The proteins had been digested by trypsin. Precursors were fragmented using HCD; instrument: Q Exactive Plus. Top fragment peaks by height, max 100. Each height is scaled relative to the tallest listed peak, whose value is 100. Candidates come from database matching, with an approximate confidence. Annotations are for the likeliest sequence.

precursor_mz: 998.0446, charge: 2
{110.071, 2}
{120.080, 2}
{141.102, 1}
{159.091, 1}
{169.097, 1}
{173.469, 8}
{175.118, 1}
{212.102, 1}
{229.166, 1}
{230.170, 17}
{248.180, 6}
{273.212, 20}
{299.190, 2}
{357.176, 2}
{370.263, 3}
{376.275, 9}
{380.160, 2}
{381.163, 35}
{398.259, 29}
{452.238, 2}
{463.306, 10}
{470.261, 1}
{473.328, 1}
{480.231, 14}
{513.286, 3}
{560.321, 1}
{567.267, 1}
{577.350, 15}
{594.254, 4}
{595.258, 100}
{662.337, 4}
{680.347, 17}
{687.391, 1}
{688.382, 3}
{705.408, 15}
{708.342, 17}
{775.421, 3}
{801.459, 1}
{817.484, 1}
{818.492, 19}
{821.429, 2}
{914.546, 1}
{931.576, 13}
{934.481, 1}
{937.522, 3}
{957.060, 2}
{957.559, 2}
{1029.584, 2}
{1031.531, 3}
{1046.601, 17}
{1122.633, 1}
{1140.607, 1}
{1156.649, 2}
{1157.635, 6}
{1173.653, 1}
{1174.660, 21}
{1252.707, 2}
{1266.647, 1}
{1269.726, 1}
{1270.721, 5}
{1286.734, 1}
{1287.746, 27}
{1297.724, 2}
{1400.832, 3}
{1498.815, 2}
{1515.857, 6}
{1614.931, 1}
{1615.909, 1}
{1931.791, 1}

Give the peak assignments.
| m/z | ion |
|---|---|
| 230.170 | whole tag |
| 357.176 | LQD internal |
| 376.275 | y1 |
| 381.163 | b1 |
| 452.238 | a2 |
| 463.306 | y2 |
| 470.261 | DILQ internal |
| 480.231 | b2 |
| 560.321 | y3-NH3 |
| 567.267 | a3 |
| 577.350 | y3 |
| 595.258 | b3 |
| 680.347 | a4 |
| 687.391 | y4-H2O |
| 688.382 | y4-NH3 |
| 705.408 | y4 |
| 708.342 | b4 |
| 801.459 | y5-NH3 |
| 818.492 | y5 |
| 821.429 | b5 |
| 914.546 | y6-NH3 |
| 931.576 | y6 |
| 1029.584 | y7-NH3 |
| 1046.601 | y7 |
| 1156.649 | y8-H2O |
| 1157.635 | y8-NH3 |
| 1174.660 | y8 |
| 1269.726 | y9-H2O |
| 1270.721 | y9-NH3 |
| 1287.746 | y9 |
| 1400.832 | y10 |
| 1515.857 | y11 |
| 1614.931 | y12 |

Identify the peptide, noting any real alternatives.
1. (tmt)-C(triox)VDILQDILQNSK(tmt) (0.90)

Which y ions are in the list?
y1, y2, y3, y4, y5, y6, y7, y8, y9, y10, y11 and y12.

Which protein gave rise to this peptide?
mitochondrial processing peptidase (CTHT_0055060, G0SBW8, Chaetomium thermophilum), residues 174 to 186.

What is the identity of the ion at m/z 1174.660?
At m/z 1174.660: y8, corresponding to the last 8 residues (QDILQNSK), charge 1+.